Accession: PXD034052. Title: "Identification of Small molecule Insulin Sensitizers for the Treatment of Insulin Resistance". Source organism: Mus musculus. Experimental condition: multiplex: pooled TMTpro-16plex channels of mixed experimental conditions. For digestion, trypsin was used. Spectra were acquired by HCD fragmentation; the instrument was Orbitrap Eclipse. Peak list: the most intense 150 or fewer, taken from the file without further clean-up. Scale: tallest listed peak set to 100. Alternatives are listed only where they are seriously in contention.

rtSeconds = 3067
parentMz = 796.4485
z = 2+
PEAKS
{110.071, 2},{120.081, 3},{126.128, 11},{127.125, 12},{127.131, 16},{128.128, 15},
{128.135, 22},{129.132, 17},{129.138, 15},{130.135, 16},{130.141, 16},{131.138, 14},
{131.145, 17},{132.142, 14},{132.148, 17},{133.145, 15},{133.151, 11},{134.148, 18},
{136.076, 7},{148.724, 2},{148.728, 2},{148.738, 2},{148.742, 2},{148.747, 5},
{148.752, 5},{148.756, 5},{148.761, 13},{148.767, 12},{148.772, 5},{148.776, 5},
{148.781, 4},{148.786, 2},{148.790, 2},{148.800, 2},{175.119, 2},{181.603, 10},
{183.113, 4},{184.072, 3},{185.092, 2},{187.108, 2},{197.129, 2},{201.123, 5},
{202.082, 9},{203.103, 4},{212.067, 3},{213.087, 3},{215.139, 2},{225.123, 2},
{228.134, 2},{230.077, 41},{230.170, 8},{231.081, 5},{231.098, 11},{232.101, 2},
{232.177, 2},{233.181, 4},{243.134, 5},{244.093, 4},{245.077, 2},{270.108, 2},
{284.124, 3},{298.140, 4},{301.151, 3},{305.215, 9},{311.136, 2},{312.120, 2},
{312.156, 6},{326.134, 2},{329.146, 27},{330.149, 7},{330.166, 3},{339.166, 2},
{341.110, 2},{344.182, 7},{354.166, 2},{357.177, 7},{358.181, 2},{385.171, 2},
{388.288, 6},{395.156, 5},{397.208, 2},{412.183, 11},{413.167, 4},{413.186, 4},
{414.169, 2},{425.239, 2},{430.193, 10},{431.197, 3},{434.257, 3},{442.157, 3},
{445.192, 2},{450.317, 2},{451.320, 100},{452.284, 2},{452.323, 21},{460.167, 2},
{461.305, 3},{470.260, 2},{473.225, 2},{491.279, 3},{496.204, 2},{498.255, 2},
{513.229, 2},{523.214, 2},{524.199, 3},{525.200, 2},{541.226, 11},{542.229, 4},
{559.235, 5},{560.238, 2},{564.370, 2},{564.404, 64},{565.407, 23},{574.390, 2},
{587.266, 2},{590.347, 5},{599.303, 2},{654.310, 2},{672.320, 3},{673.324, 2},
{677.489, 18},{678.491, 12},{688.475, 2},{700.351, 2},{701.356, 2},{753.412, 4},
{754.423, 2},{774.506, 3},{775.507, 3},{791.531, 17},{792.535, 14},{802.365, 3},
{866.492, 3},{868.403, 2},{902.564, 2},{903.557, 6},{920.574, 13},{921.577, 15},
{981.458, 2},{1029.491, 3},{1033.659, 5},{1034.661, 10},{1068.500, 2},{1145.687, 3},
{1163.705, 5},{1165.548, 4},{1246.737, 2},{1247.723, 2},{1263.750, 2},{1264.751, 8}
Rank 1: NDVTELENLIK[+304.2071]
Match probability: 99%
PTMs: a TMTpro tag on K11 | Formula: C63[13C]7H119N15[15N]2O24 | Monoisotopic mass: 1590.8789 Da | Precursor error: +2.2 ppm | Matched intensity: 75% | Cleavages seen: 9 of 10 | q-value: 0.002 | Protein match: Swi5-dependent recombination DNA repair protein 1 homolog (Sfr1, Q8BP27) | Position in protein: 256-266 | Species: Mus musculus | Neutral mass: 1590.882 Da | Residues whose order the peaks leave open: N1-D2
What each peak is: 451.320 = y1; 564.404 = y2; 230.077 = b2; 329.146 = b3; 565.407 = y2 isotope; 128.135 = reporter; 452.323 = y1 isotope; 134.148 = reporter; 677.489 = y3; 129.132 = reporter; 132.148 = reporter; 131.145 = reporter; 791.531 = y4; 130.141 = reporter; 127.131 = reporter; 130.135 = reporter; 128.128 = reporter; 129.138 = reporter; 133.145 = reporter; 921.577 = y5 isotope; 792.535 = y4 isotope; 132.142 = reporter; 131.138 = reporter; 920.574 = y5; 678.491 = y3 isotope; 127.125 = reporter; 133.151 = reporter; 126.128 = reporter; 412.183 = b4-H2O; 541.226 = b5-H2O; 231.098 = int TE; 430.193 = b4; 305.215 = cleaved tag; 202.082 = a2; 330.149 = b3 isotope; 357.177 = int LEN; 344.182 = int TEL; 312.156 = int VTE-H2O; 231.081 = b2 isotope; 201.123 = int VT; 243.134 = int EL; 559.235 = b5; 1033.659 = y6; 542.229 = b5-H2O isotope; 244.093 = int EN; 183.113 = int VT-H2O; 413.167 = b4-NH3; 413.186 = b4-H2O isotope; 203.103 = int TE-CO; 301.151 = a3; 774.506 = y4-NH3; 431.197 = b4 isotope; 213.087 = int TE-H2O; 330.166 = int VTE; 212.067 = b2-H2O; 672.320 = b6; 311.136 = b3-H2O; 470.260 = int LENL; 215.139 = int EL-CO; 560.238 = b5 isotope; 902.564 = y5-H2O; 312.120 = b3-NH3; 232.101 = int TE isotope; 654.310 = b6-H2O; 228.134 = int NL; 339.166 = int LEN-H2O; 1263.750 = y8; 358.181 = int LEN isotope; 473.225 = int TELE; 673.324 = b6 isotope; 225.123 = int EL-H2O; 414.169 = b4-NH3 isotope; 445.192 = int DVTE